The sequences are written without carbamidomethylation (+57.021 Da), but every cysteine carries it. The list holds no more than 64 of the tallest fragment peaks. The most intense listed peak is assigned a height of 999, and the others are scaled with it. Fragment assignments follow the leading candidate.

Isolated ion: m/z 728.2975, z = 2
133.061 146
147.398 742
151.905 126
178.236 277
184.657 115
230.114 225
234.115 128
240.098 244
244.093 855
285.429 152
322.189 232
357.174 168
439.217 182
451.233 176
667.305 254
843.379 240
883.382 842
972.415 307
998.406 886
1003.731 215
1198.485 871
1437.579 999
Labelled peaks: {"a2": 230.114, "b2-H2O": 240.098, "y2": 322.189, "y3": 451.233, "y5": 667.305, "y7": 883.382, "y8": 998.406, "y10": 1198.485}
Leading candidate: QEAEDSETDEFR [99%]
Modifications: none
Formula: C58H86N16O28
Monoisotopic mass: 1454.5797 Da
Explained intensity: 45%
Bond coverage: 6 of 11
Measured neutral mass: 1454.580 Da
Stretches of unproven order: Q1-E2, A3-E4, S6-E7, T8-D9, F11-R12

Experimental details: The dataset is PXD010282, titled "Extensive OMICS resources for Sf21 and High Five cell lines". The study covers Spodoptera frugiperda and Trichoplusia ni. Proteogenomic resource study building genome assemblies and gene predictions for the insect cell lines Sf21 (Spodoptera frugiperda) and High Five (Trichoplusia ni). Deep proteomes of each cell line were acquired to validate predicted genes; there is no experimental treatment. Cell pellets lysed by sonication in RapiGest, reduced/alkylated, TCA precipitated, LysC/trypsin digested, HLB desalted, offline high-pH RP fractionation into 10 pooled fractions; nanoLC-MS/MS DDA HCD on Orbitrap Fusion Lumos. Conditions of this sample: strain: High Five; material: cells; extract: tryptic peptides, high pH reversed-phase prefractionated; method: MaxQuant Andromeda peak list, HCD FTMS. The sample was digested using trypsin. Peaks come from MaxQuant's processed lists, in which most multiply charged fragments are given as 1+.